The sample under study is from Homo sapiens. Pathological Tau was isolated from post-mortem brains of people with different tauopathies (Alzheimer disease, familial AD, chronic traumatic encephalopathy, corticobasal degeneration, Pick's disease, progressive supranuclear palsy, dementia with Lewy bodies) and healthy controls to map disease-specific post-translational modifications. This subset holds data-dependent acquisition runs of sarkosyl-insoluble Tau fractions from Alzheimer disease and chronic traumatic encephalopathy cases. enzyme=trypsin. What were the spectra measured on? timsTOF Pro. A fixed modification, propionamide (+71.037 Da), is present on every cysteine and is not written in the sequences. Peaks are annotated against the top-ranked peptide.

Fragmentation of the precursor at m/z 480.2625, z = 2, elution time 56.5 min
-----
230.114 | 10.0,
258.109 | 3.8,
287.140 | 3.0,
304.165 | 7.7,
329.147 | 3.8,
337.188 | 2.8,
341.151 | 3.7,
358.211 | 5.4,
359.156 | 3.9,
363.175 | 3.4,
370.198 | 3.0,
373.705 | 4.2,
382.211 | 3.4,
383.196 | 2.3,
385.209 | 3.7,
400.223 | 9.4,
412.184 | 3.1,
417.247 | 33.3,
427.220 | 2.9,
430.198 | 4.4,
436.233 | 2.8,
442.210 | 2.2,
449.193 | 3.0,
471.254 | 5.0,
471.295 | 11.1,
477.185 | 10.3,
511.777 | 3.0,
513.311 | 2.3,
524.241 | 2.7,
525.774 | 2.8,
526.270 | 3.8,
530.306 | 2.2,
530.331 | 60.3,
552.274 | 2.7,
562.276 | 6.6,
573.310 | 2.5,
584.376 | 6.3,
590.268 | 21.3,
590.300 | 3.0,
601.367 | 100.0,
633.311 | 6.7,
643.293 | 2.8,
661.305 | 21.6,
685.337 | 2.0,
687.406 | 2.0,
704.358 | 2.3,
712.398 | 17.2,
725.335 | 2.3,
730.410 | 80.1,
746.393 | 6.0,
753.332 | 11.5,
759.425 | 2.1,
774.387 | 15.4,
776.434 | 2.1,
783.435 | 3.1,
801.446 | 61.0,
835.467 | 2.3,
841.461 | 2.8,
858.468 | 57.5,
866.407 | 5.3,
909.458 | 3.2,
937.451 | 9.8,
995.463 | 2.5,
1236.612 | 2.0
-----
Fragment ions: b3+ = 230.114 | internal GAE = 258.109 | y2-NH3+ = 287.140 | y2+ = 304.165 | internal GAEA = 329.147 | b4-H2O+ = 341.151 | b4+ = 359.156 | internal AEAL = 385.209 | y3-NH3+ = 400.223 | b5-H2O+ = 412.184 | y3+ = 417.247 | b5+ = 430.198 | prec-H2O++ = 471.254 | y4-NH3+ = 513.311 | y4+ = 530.331 | y5+ = 601.367 | y6-H2O+ = 712.398 | y6+ = 730.410 | y7-H2O+ = 783.435 | y7+ = 801.446 | y8+ = 858.468
Best match: TGAEALLER (confident)
Formula: C40H70N12O15
Share of listed intensity explained: 69%
Bond coverage: 7 of 8
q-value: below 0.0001
Protein's organism: Homo sapiens
Observed mass: 958.510 Da